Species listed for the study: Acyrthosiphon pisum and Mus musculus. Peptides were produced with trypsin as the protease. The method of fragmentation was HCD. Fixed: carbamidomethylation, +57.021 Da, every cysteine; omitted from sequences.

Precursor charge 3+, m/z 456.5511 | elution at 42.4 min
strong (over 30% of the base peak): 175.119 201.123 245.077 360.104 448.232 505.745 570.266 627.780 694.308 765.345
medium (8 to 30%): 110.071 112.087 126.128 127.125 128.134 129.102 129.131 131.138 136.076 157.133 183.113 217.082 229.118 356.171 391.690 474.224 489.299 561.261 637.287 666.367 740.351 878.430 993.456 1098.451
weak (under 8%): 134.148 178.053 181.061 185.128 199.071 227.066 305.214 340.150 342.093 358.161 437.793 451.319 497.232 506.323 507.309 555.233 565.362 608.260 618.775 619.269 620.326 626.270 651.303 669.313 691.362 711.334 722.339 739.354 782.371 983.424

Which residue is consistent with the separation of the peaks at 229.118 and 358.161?
Gap of 129.043 observed, consistent with residue mass 129.043 for glutamate (E).

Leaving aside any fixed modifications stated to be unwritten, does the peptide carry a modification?
None.

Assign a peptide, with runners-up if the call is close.
LDEDLAGYCRR (almost certain)

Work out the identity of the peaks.
- imm R-NH3, 112.087
- imm Y, 136.076
- int. LA-CO, 157.133
- y1, 175.119
- int. LA, 185.128
- a2, 201.123
- int. DE-CO, 217.082
- int. DE-H2O, 227.066
- b2, 229.118
- int. DE, 245.077
- b3-H2O, 340.150
- int. DED-H2O, 342.093
- y5 2+, 356.171
- b3, 358.161
- int. DED, 360.104
- y6 2+, 391.690
- y7 2+, 448.232
- y3-NH3, 474.224
- y8-NH3 2+, 497.232
- y8 2+, 505.745
- y9-H2O 2+, 561.261
- y9 2+, 570.266
- y10-H2O 2+, 618.775
- y10-NH3 2+, 619.269
- y10 2+, 627.780
- y4-NH3, 637.287
- y5-NH3, 694.308
- y5, 711.334
- y6-NH3, 765.345
- y6, 782.371
- y7-NH3, 878.430
- y8-NH3, 993.456

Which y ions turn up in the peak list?
y1, y5, y6, y7, y8, y9 and y10.

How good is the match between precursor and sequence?
Calculated m/z: 456.5506; error: +1.1 ppm.

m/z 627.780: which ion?
The signal at m/z 627.780 is annotated y10 2+: the last 10 residues (DEDLAGYCRR), charge 2+.